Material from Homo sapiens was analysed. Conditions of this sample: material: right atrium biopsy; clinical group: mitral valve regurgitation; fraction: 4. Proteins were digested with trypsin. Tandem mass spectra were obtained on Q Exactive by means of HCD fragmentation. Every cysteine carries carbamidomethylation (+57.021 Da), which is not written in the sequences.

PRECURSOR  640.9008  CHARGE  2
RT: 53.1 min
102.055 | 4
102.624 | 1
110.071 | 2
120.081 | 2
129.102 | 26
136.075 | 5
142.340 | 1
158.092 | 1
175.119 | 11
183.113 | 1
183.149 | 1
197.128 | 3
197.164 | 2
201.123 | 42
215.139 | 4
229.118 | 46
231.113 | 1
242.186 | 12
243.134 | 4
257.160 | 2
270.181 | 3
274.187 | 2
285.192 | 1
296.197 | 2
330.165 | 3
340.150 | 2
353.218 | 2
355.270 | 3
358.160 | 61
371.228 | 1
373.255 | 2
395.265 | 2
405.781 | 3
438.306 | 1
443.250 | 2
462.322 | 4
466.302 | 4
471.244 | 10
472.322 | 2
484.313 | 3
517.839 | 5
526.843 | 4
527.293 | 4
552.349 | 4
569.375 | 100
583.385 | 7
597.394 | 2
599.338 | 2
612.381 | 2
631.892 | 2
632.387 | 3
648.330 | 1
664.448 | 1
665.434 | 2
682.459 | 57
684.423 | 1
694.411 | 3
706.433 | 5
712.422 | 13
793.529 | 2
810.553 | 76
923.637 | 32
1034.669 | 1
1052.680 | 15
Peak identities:
immonium E: 102.055
y1-NH3: 158.092
y1: 175.119
internal PV: 197.128
a2: 201.123
internal LE-CO: 215.139
b2: 229.118
internal IK: 242.186
internal LE: 243.134
y2-NH3: 257.160
y2: 274.187
y5^2: 285.192
internal PVV: 296.197
a3: 330.165
b3-H2O: 340.150
internal EIK-H2O: 353.218
internal IKI: 355.270
b3: 358.160
internal EIK: 371.228
y3: 373.255
internal PVVV: 395.265
y7^2: 405.781
internal KIPV: 438.306
a4: 443.250
y8^2: 462.322
b4: 471.244
y4: 472.322
internal LEIK: 484.313
y9-H2O^2: 517.839
y9^2: 526.843
y5-NH3: 552.349
y5: 569.375
y10^2: 583.385
b5: 599.338
prec-H2O^2: 631.892
prec-NH3^2: 632.387
y6-NH3: 665.434
y6: 682.459
a6: 684.423
b6-H2O: 694.411
b6: 712.422
y7-NH3: 793.529
y7: 810.553
y8: 923.637
y9-H2O: 1034.669
y9: 1052.680
Call: DLEIKIPVVVR
Certainty: secure, 99%
Modified residues: none
Molecular formula: C59H105N15O16
Theoretical neutral mass: 1279.7864 Da
Intensity explained: 90%
Species: Homo sapiens